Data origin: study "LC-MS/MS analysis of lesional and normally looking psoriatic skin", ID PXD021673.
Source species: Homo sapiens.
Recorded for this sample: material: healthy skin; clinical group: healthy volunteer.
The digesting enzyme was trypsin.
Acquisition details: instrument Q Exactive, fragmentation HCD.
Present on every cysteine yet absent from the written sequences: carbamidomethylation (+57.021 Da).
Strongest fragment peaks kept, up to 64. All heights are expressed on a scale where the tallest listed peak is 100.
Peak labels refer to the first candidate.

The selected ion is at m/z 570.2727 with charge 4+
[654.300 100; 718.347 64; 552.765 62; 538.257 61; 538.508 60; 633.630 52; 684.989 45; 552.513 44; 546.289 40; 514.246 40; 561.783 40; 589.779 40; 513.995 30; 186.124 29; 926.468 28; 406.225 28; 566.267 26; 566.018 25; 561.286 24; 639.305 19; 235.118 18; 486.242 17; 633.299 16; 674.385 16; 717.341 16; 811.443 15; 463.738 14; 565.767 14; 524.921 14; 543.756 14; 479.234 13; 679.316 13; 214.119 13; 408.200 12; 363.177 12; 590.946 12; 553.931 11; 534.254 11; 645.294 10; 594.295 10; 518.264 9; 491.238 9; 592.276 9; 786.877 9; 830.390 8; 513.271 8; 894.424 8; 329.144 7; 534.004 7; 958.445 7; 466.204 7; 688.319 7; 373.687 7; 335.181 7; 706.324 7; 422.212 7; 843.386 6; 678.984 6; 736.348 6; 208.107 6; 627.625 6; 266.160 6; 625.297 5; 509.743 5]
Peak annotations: [(589.78, "y12^2+"), (654.30, "y13^2+ +E"), (718.35, "y14^2+ +K"), (479.23, "y14^3+"), (786.88, "y15^2+ +H"), (524.92, "y15^3+"), (830.39, "y16^2+ +S"), (553.93, "y16^3+"), (894.42, "y17^2+ +Q"), (958.45, "y18^2+ +Q"), (639.31, "y18^3+"), (684.99, "y19^3+ +H"), (514.00, "y19^4+"), (717.34, "y20^3+ +P"), (538.26, "y20^4+"), (552.51, "y21^4+ +G"), (363.18, "b4"), (491.24, "b5 +Q"), (706.32, "b7 +QS"), (843.39, "b8 +H"), (486.24, "b9^2+ +K"), (645.29, "y13-H2O^2+"), (208.11, "b3-H2O"), (688.32, "b7-H2O"), (335.18, "a4"), (565.77, "precursor-H2O^4+"), (566.02, "precursor-NH3^4+"), (514.25, "y19^4+ isotope"), (538.51, "y20^4+ isotope"), (552.77, "y21^4+ isotope"), (566.27, "precursor-NH3^4+ isotope")]
Sequence: AGPHQQSHKESARGQSGESSGR [99%]
PTMs: none
Theoretical neutral mass: 2277.0595 Da
Mass error: +1.0 ppm
Cleavages seen: 10 of 21
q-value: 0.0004
Taxon: Homo sapiens
Neutral mass: 2277.062 Da
Residues whose order the peaks leave open: S11-R22